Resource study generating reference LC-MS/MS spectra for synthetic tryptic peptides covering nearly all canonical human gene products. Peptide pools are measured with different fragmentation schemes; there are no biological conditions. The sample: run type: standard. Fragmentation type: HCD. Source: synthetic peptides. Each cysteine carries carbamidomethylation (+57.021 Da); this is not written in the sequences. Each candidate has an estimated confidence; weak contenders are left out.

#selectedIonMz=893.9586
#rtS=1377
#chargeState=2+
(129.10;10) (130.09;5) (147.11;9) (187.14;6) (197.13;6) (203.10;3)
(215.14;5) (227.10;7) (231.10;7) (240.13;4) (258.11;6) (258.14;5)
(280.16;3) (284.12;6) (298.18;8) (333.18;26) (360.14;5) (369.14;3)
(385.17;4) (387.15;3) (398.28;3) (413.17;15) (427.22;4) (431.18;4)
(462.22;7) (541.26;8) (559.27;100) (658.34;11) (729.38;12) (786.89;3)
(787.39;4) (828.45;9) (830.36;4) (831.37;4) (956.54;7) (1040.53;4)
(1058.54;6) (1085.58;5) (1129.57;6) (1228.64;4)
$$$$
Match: LTTEEQEKVAVPEGEK (99%)
Modified residues: none
Molecular formula: C76H127N19O30
Monoisotopic mass: 1785.8996 Da
Matched intensity: 94%
Observed mass: 1785.903 Da
Labelled peaks: y1-H2O (129.10), y1-NH3 (130.09), y1 (147.11), a2 (187.14), b2-H2O (197.13), internal-TT (203.10), b2 (215.14), internal-PE (227.10), internal-TE (231.10), internal-EQ (258.11), y2-H2O (258.14), internal-PEG (284.12), b3-H2O (298.18), y3 (333.18), internal-TEE (360.14), internal-EEQ (387.15), internal-KVAV (398.28), internal-PEGE (413.17), b4-H2O (427.22), y4 (462.22), y5-H2O (541.26), y5 (559.27), y6 (658.34), y7 (729.38), y14(2+) (786.89), y14(2+) iso1 (787.39), y8 (828.45), b7 (831.37), y9 (956.54), b9-H2O (1040.53), b9 (1058.54), y10 (1085.58), b10 (1129.57), b11 (1228.64)